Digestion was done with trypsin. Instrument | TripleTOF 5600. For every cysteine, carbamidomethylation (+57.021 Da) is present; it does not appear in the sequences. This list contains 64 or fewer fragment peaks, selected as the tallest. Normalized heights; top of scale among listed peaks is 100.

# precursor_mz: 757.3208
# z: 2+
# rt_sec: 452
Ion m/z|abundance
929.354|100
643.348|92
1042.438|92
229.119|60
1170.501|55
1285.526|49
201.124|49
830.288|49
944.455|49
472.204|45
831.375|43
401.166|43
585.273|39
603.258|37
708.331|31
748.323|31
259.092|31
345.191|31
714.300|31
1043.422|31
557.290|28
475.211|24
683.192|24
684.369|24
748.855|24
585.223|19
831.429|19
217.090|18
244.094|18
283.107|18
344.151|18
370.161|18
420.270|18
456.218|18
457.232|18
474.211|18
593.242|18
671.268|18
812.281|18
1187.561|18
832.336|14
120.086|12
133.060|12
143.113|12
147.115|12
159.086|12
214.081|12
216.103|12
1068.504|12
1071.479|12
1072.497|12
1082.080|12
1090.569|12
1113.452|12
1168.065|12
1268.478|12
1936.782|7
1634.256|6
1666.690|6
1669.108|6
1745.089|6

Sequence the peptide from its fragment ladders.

With m/z 757.3208 and charge 2+, the precursor has a neutral mass of 1512.627 Da.

y series, C-terminal residue first, counted from water plus a proton (19.018):
y1 147.115: +128.097 = K
y(n) 830.288: +683.173 = a gap, not read here
y(n) 929.354: +99.066 = V
y(n) 1042.438: +113.084 = L/I
y(n) 1170.501: +128.063 = a gap that could be Q, or A + G
y(n) 1285.526: +115.025 = D
Intact peptide (MH+) less the final y ion: 228.11 = a gap that could be D + L/I, or E + V, or M + P

The b series is read from the N-terminus and starts from a proton (1.007):
b2 229.119: +228.112 = a gap that could be D + L/I, or E + V, or M + P
b3 344.151: +115.032 = D
b4 401.166: +57.015 = G
b5 472.204: +71.038 = A
b7 684.369: +212.165 = a gap that could be L/I + V
b(n) 1071.479: +387.110 = a gap, not read here
From the last b ion to the whole peptide (MH+, less water): 424.14 = a gap, not read here

Across the two ladders, b 1071.479 to the complement of y 147.115: 296.05 = a gap, not read here

Result: [228.112 Da]DGALV[387.110 Da][296.05 Da]K, incomplete where a mass is shown. L = Leu or Ile.

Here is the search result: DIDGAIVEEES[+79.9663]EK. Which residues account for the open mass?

228.112: DI, 228.111 by calculation
387.110: EEE, 387.128 by calculation
296.05: S[+79.9663]E, 296.041 by calculation
Whole peptide: calculated 1512.623 Da, measured 1512.627.

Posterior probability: 99%
Peak labels: 147.115: y1 | 830.288: y6 | 929.354: y7 | 1042.438: y8 | 1113.452: y9 | 1170.501: y10 | 1285.526: y11 | 229.119: b2 | 344.151: b3 | 401.166: b4 | 472.204: b5 | 684.369: b7 | 1071.479: b10 | 474.211: y4-H3PO4 | 603.258: y5-H3PO4 | 812.281: y6-H2O | 831.375: y7-H3PO4 | 944.455: y8-H3PO4 | 1072.497: y10-H3PO4 | 1187.561: y11-H3PO4 | 1268.478: y11-NH3 | 201.124: a2 | 708.331: prec-H3PO4 2+ | 748.323: prec-H2O 2+ | 244.094: int(DGA) | 259.092: int(EE)